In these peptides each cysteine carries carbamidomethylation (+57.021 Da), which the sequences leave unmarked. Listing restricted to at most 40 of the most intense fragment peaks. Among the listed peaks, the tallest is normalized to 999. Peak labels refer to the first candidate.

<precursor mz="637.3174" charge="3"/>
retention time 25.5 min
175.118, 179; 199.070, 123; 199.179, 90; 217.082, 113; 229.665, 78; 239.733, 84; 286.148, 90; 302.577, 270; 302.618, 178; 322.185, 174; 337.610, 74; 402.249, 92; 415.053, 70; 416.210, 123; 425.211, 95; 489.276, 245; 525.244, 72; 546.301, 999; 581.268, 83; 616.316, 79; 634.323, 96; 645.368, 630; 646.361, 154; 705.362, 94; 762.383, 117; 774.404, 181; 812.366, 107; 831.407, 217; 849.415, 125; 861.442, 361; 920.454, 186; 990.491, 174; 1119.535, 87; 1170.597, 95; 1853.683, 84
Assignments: 175.12 (y1 +R) | 402.25 (y3 +VQ) | 489.28 (y4 +S) | 546.30 (y5 +G) | 645.37 (y6 +V) | 774.40 (y7 +E) | 861.44 (y8 +S) | 990.49 (y9 +E) | 322.19 (b3 +ALH) | 634.32 (b7) | 705.36 (b8 +A) | 762.38 (b9 +G) | 849.42 (b10 +S) | 425.21 (b10++) | 920.45 (b11 +A) | 525.24 (b12++ +E) | 286.15 (y2-NH3) | 616.32 (b7-H2O) | 831.41 (b10-H2O) | 416.21 (b10-H2O++) | 199.07 (internal ES-H2O) | 217.08 (internal ES)
ID: ALHPGSAAGSAESEVGSVQR
Confidence: almost certain
Not ruled out: none found
Modified residues: none; Chemical formula: C78H128N26O30; Monoisotopic mass: 1908.9290 Da; Precursor error: +0.7 ppm; Matched intensity: 76%; Protein: Eukaryotic translation initiation factor 3 subunit A (TIF32, A0A1L9UTE8); Position in protein: 528-547; Organism: Aspergillus brasiliensis; Measured neutral mass: 1908.930 Da

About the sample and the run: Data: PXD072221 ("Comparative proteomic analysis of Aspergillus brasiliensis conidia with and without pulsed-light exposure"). The sample was taken from Aspergillus brasiliensis CBS 101740. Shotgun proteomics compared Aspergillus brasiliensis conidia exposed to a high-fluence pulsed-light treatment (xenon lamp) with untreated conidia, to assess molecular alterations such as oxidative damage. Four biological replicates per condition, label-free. Sample details: strain: CBS 101740; material: conidia; treatment: untreated control; dose: 0 J/cm2. Digestion: trypsin. Spectra were acquired on Q Exactive HF.